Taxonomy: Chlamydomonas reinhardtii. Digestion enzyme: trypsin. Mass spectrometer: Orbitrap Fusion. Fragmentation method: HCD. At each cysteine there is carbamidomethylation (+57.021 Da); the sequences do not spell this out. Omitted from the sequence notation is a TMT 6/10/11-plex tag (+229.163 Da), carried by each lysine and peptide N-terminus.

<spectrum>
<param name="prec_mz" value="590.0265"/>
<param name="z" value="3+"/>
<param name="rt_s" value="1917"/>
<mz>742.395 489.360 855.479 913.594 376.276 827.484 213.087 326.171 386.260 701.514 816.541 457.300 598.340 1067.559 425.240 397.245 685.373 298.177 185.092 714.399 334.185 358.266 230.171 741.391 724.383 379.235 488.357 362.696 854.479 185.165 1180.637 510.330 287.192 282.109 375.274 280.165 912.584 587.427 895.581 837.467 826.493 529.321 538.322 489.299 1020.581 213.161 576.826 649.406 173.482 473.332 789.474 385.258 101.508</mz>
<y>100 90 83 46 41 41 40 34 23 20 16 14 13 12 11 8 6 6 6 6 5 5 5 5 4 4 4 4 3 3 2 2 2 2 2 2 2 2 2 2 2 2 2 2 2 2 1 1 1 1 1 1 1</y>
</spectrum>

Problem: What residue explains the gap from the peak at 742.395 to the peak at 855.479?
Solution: The gap comes to 113.084. The residue that fits is leucine or isoleucine (L/I), residue mass 113.084.

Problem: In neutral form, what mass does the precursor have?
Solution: Result 1767.058 Da; calc: (m/z − 1.00728) × 3.

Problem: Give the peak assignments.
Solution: internal PD-CO at 185.092, internal LV-CO at 185.165, internal PD at 213.087, internal LV at 213.161, cleaved tag at 230.171, b1 at 287.192, internal IPD at 326.171, a2 at 358.266, y1 at 376.276, b2 at 386.260, internal PDLV at 425.240, y6++ at 457.300, y2 at 489.360, internal PDLVL at 538.322, b4 at 598.340, b5 at 685.373, y4 at 701.514, a6 at 714.399, b6-H2O at 724.383, b6 at 742.395, y5 at 816.541, a7 at 827.484, b7-H2O at 837.467, b7 at 855.479, y6-H2O at 895.581, y6 at 913.594, b9 at 1067.559, b10 at 1180.637

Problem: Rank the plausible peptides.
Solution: GVPDSGIPDLVLK
Match probability: 99%

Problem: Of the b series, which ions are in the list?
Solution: b1, b2, b4, b5, b6, b7, b9 and b10.

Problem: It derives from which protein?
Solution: Aminoacyl-tRNA synthetase class Ia domain-containing protein (CHLRE_16g651650v5, A0A2K3CSW2), residues 162 to 174; it is shared, with other genes numbering 1.

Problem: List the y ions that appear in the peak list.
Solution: y1, y2, y4, y5 and y6.